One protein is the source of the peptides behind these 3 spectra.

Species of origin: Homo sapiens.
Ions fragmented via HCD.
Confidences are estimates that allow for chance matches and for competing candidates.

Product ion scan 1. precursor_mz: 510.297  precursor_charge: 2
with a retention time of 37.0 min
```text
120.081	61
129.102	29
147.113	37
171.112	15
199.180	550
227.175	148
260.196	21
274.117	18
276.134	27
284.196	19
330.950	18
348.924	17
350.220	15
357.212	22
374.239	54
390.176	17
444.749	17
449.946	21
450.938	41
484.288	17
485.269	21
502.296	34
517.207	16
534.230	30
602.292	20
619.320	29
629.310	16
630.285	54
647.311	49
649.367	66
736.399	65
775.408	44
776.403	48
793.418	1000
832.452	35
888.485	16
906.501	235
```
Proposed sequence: ILGSFQNIK - almost certain, 99%
Ions assigned:
120.08  immonium F
129.10  y1-H2O+
147.11  y1+
171.11  LG internal
199.18  a2+
227.18  b2+
260.20  y2+
276.13  FQ internal
284.20  b3+
357.21  y3-NH3+
374.24  y3+
390.18  FQN internal
444.75  y8-H2O++
484.29  y4-H2O+
485.27  y4-NH3+
502.30  y4+
649.37  y5+
736.40  y6+
775.41  y7-H2O+
793.42  y7+
888.49  y8-H2O+
906.50  y8+

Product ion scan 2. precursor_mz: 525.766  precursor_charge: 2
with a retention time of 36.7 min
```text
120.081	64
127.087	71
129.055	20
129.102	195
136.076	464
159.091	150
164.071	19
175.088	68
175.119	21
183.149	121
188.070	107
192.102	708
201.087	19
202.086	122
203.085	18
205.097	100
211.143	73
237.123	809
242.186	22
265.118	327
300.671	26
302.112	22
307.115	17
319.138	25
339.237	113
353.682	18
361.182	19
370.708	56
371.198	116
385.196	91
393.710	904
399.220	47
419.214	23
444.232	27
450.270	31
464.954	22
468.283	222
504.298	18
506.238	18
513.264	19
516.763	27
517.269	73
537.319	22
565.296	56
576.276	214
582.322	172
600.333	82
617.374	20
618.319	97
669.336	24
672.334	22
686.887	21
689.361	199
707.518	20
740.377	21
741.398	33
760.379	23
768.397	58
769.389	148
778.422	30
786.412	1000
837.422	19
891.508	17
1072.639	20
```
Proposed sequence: YTPLKENW - almost certain, 99%
Ions assigned:
136.08  immonium Y
159.09  immonium W
183.15  PL-CO internal
205.10  y1+
211.14  PL internal
237.12  a2+
242.19  LK internal
265.12  b2+
302.11  y2-NH3+
319.14  y2+
339.24  PLK internal
385.20  y6-NH3++
393.71  y6++
444.23  y7++
468.28  PLKE internal
516.76  prec-H2O++
576.28  y4+
582.32  PLKEN internal
672.33  y5-NH3+
689.36  y5+
768.40  y6-H2O+
769.39  y6-NH3+
786.41  y6+

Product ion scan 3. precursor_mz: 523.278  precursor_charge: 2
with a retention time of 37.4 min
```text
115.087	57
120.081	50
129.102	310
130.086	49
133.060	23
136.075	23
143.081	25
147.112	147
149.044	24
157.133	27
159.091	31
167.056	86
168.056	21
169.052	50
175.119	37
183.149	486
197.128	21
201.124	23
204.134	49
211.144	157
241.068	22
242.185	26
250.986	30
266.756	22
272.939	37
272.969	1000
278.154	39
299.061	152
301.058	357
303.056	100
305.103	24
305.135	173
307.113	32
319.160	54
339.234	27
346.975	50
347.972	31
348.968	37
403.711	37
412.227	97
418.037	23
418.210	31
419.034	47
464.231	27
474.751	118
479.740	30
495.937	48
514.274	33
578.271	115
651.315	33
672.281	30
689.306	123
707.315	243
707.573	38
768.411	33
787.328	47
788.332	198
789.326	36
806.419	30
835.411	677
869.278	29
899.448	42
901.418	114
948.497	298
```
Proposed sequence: PLKENWMK - almost certain, 99%
Ions assigned:
129.10  y1-H2O+
130.09  y1-NH3+
147.11  y1+
159.09  immonium W
183.15  a2+
211.14  b2+
242.19  LK internal
278.15  y2+
339.23  b3+
418.21  y6++
464.23  y3+
474.75  y7++
514.27  prec-H2O++
578.27  y4+
689.31  y5-H2O+
707.32  y5+
768.41  b6+
835.41  y6+
899.45  b7+
948.50  y7+

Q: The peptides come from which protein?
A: RNA-binding protein PNO1 (PNO1, Q9NRX1).

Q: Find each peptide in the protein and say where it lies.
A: YTPLKENW (85-92), PLKENWMK (87-94), ILGSFQNIK (211-219).

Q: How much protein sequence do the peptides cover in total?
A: 19 of 252 residues (8%).